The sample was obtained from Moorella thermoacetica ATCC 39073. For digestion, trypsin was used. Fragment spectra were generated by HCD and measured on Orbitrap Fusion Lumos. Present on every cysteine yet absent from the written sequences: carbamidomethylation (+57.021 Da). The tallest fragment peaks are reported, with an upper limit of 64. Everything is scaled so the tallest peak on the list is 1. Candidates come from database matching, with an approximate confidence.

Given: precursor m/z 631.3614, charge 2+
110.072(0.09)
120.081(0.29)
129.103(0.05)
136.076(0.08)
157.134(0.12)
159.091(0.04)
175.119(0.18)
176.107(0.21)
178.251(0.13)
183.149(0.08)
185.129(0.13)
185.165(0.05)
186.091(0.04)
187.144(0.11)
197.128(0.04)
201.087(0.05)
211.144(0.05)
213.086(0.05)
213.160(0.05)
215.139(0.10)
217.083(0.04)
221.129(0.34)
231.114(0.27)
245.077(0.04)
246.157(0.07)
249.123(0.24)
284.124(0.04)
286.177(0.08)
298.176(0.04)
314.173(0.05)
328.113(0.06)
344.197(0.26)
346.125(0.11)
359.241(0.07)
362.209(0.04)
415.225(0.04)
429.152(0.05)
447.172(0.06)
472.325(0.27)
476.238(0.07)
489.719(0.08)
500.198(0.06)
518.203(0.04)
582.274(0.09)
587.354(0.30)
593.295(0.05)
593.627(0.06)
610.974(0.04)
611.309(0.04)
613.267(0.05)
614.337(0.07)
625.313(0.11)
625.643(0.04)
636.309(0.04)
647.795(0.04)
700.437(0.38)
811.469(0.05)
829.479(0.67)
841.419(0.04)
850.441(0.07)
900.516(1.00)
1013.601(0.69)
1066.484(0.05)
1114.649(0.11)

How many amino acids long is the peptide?
Residue count: 11.

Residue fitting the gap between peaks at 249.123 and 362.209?
The residue matching the gap of 113.086 is leucine or isoleucine (L/I), residue mass 113.084.

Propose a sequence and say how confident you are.
FTLAELDILAR (very strong, 99%)

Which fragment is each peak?
900.516	y8
1013.601	y9
829.479	y7
700.437	y6
221.129	a2
587.354	y5
120.081	F immonium
472.325	y4
231.114	b2-H2O
344.197	b3-H2O
249.123	b2
175.119	y1
185.129	internal LA
157.134	internal LA-CO
187.144	internal TL-CO
1114.649	y10
215.139	internal TL
286.177	internal TLA
359.241	y3
246.157	y2
314.173	internal LAE
811.469	y7-H2O
201.087	internal AE
197.128	internal TL-H2O
362.209	b3